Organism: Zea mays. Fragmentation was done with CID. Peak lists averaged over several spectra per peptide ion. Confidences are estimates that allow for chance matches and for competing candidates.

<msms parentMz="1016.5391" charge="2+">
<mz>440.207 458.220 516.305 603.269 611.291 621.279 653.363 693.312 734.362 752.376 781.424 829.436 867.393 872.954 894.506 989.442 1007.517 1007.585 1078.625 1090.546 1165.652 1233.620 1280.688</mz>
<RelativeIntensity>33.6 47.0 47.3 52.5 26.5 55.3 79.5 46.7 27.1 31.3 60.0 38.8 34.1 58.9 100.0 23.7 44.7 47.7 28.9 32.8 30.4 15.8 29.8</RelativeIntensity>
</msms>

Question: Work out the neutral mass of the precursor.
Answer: Applying (m/z − 1.00728) × 2 yields 2031.064 Da.

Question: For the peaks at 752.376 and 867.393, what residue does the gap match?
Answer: A residue mass of 115.027, that of aspartate (D), matches the observed gap of 115.017.

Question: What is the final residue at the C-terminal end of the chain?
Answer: That is lysine (K).

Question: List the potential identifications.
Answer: STVSTYLDSAILQHQLQK
Assignment confidence: confident
Lower-ranked matches: none close

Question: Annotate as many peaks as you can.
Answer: 458.220 = b5-H2O; 516.305 = y4; 621.279 = b6-H2O; 653.363 = y5; 734.362 = b7-H2O; 752.376 = b7; 781.424 = y6; 829.436 = y14^2; 867.393 = b8; 872.954 = y15^2; 894.506 = y7; 1007.517 = prec-H2O^2; 1007.585 = y8; 1078.625 = y9; 1165.652 = y10; 1233.620 = b12-H2O; 1280.688 = y11

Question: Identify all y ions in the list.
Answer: y4, y5, y6, y7, y8, y9, y10, y11, y14 and y15.

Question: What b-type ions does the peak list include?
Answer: b7 and b8.

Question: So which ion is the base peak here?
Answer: m/z 894.506 is identified as y7, representing the last 7 residues (LQHQLQK), charge 1+.

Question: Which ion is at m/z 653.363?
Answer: m/z 653.363 is labelled y5, which refers to the last 5 residues (HQLQK), charge 1+.